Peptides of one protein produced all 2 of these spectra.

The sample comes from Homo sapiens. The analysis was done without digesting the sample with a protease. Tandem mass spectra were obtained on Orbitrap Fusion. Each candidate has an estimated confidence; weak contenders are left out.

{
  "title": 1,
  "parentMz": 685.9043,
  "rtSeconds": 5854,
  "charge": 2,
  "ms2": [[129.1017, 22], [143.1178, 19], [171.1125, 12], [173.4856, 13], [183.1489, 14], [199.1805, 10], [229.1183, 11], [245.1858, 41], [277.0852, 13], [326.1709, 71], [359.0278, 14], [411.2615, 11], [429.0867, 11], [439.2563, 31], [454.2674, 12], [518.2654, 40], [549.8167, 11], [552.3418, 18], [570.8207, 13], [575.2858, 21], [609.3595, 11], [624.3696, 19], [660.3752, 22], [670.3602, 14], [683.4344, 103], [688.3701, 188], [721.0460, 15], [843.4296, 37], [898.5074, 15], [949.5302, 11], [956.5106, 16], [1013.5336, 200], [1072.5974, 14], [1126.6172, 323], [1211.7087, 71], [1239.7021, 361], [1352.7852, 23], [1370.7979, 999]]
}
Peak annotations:
* 245.1858 = y2
* 683.4344 = y6
* 1072.5974 = y9
* 171.1125 = b2
* 575.2858 = b5
* 688.3701 = b6
* 898.5074 = b8
* 1013.5336 = b9
* 1126.6172 = b10
* 1239.7021 = b11
* 624.3696 = b6-CH4SO
* 670.3602 = b6-H2O
* 949.5302 = b9-CH4SO
* 143.1178 = a2
* 660.3752 = a6
* 1211.7087 = a11
* 1370.7979 = precursor
* 229.1183 = internal LD
* 277.0852 = internal EM[+15.9949]
* 326.1709 = internal PLD
* 439.2563 = internal IPLD
* 518.2654 = internal KEM[+15.9949]I
* 552.3418 = internal PLDLL
Rank 1: AVKEM[+15.9949]IPLDLLL (confidence 0.99)

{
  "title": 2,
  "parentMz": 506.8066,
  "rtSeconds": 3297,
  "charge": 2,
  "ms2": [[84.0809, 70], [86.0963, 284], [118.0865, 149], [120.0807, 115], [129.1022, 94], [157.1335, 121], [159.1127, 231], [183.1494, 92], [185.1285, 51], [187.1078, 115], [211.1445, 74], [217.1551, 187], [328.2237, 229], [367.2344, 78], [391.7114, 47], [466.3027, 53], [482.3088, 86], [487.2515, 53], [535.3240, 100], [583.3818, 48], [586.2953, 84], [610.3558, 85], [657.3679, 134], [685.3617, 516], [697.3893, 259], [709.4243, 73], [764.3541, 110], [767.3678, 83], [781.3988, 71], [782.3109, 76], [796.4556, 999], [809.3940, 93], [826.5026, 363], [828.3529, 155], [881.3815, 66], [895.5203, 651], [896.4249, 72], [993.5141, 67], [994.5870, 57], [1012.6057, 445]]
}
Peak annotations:
* 118.0865 = y1
* 217.1551 = y2
* 583.3818 = y6
* 826.5026 = y8
* 187.1078 = b2
* 697.3893 = b7
* 796.4556 = b8
* 895.5203 = b9
* 159.1127 = a2
* 1012.6057 = precursor
* 367.2344 = internal PGIV
* 466.3027 = internal PGIVV
* 84.0809 = immonium K-NH3
* 86.0963 = immonium L/I
Rank 1: SVDKPGIVVV (confidence 0.99)

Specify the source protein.
E3 ubiquitin-protein ligase MYCBP2 (MYCBP2, O75592).